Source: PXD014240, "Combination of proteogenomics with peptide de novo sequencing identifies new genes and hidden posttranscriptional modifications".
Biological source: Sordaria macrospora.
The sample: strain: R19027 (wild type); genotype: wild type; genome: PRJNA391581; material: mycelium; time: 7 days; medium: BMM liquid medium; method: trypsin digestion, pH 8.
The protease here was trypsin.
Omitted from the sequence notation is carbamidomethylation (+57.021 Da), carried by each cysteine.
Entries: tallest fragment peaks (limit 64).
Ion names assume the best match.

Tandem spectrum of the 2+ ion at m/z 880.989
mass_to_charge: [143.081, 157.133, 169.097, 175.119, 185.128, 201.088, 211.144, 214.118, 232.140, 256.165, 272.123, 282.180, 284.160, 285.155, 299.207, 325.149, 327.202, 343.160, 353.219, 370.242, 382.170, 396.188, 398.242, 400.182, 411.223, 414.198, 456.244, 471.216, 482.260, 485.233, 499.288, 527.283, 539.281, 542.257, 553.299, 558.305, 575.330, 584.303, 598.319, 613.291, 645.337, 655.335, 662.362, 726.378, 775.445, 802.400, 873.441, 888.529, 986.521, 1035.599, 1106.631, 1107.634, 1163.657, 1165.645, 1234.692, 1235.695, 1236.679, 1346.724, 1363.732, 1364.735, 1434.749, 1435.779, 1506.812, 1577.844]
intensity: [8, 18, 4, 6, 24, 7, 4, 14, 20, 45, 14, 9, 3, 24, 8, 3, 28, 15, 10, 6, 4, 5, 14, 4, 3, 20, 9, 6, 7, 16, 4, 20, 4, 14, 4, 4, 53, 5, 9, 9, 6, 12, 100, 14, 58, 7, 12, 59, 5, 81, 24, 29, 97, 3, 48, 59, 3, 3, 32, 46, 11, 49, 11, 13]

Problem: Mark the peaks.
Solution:
y1: 175.119
y2: 232.140
y5: 575.330
y6: 662.362
y7: 775.445
y8: 888.529
y9: 1035.599
y10: 1106.631
y11: 1163.657
y12: 1234.692
y13: 1363.732
b2: 185.128
b3: 256.165
b4: 327.202
b5: 398.242
b6: 527.283
b7: 598.319
b8: 655.335
b9: 726.378
b10: 873.441
b11: 986.521
y5-17: 558.305
y6-17: 645.337
a2: 157.133
a4: 299.207
a5: 370.242
a6: 499.288
AA internal: 143.081
AE internal: 201.088
AAA internal: 214.118
AAE internal: 272.123
AAAE internal: 343.160
y10+i: 1107.634
y12+i: 1235.695
y13+i: 1364.735

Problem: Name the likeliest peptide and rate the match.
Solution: AIAAAEAGAFLISPFVGR
P(correct): 0.99